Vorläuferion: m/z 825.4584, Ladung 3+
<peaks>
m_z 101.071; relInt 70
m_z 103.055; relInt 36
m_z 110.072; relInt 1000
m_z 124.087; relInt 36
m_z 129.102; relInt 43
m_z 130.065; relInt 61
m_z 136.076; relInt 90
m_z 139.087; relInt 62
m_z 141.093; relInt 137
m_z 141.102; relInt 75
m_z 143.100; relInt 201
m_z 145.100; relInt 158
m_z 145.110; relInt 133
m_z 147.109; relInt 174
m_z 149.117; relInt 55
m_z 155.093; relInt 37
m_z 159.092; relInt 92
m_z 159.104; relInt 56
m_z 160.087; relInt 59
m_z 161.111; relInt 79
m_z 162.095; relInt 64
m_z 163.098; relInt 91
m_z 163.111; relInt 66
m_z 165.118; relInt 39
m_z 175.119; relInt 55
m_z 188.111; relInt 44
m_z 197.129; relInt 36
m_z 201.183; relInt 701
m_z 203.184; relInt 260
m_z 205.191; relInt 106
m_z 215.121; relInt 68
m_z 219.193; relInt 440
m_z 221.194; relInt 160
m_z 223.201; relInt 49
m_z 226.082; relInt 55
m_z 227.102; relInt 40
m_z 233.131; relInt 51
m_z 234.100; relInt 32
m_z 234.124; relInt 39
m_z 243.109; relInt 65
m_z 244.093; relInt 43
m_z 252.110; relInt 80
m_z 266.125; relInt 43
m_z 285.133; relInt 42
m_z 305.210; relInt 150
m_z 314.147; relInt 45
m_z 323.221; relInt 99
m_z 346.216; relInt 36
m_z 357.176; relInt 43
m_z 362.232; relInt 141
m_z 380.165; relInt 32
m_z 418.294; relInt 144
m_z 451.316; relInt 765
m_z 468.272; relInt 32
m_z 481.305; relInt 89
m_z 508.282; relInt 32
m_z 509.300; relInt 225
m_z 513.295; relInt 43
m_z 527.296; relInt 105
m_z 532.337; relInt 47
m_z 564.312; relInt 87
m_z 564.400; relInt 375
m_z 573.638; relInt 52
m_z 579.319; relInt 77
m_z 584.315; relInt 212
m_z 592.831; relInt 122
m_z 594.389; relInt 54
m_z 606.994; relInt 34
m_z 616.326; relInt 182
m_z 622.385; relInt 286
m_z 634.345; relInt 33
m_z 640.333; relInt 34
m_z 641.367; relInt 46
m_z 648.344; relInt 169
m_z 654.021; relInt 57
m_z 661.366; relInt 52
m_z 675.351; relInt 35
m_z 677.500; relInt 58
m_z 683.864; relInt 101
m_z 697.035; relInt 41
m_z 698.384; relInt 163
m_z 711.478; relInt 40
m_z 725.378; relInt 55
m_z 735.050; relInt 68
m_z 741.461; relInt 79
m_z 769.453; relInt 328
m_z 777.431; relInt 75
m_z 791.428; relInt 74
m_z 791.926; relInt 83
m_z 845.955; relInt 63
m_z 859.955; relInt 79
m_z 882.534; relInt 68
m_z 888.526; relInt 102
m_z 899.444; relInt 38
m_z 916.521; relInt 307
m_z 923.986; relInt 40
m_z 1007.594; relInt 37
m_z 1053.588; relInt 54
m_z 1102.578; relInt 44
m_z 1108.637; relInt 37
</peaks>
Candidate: (+304.21)-GFLFFHNQATSNEIIK(+304.21)
Confidence: confident, 99%
Modified residues: an iTRAQ 8-plex tag on the N-terminus and an iTRAQ 8-plex tag on K16
Elemental formula: C101[13C]14H176N28[15N]2O30
Explained intensity: 43%
Backbone bonds with an ion: 13 of 15
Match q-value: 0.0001
Measured neutral mass: 2473.353 Da
Peak annotations: imm. H at 110.07, y1 at 451.32, y2 at 564.40, b4 at 769.45, b5 at 916.52, b3 at 622.39, b2 at 509.30, b7^2+ at 584.32, b8^2+ at 648.34, cleaved tag at 305.21, b1 at 362.23, b6^2+ at 527.30, a5 at 888.53, b9^2+ at 683.86, a2 at 481.31, a4 at 741.46, imm. Q at 101.07, b10-H2O^2+ at 725.38, a3 at 594.39, b6 at 1053.59, NQA internal at 314.15, NEI internal at 357.18, b13^2+ at 899.44, y6 at 1007.59, b9-NH3^2+ at 675.35, HNQ internal at 380.17

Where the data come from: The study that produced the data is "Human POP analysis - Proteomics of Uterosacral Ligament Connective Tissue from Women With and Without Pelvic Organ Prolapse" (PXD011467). The sample derives from Homo sapiens. The proteins were cleaved with trypsin. MS instrument: Q Exactive.